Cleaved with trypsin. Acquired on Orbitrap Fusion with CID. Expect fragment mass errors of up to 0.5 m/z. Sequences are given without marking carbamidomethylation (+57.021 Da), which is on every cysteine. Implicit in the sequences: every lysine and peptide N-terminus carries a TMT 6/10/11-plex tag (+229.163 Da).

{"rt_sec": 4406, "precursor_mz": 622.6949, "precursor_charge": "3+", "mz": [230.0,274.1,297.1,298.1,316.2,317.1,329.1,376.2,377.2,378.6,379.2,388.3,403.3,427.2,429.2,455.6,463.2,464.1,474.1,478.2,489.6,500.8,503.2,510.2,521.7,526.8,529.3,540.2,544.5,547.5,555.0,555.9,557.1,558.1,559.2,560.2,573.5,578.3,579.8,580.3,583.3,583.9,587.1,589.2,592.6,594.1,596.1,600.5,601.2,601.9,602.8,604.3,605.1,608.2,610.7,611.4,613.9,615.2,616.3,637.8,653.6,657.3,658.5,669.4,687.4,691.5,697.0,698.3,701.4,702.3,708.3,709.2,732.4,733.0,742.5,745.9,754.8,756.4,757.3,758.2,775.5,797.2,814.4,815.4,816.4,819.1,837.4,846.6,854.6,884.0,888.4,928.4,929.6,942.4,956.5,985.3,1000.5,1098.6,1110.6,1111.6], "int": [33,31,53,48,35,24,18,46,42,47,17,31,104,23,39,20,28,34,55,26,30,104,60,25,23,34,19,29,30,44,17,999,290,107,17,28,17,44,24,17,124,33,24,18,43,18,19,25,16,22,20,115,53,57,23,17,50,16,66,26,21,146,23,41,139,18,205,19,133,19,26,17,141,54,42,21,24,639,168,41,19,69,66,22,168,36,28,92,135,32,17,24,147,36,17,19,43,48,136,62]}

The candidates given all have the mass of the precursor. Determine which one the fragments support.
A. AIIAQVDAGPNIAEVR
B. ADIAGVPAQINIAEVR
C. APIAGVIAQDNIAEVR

B, i.e. ADIAGVPAQINIAEVR.

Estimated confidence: confident, 99%
Annotation: 274.1 y2, 403.3 y3, 701.4 y6, 814.4 y7, 942.4 y8, 1110.6 y10, 555.9 y10^2+, 669.4 y13^2+, 600.5 b4, 657.3 b5, 756.4 b6, 583.3 b10^2+, 697.0 b12^2+, 732.4 b13^2+, 846.6 b15^2+, 388.3 a2, 658.5 b5 isotope, 702.3 y6 isotope, 757.3 b6 isotope, 815.4 y7 isotope, 1111.6 y10 isotope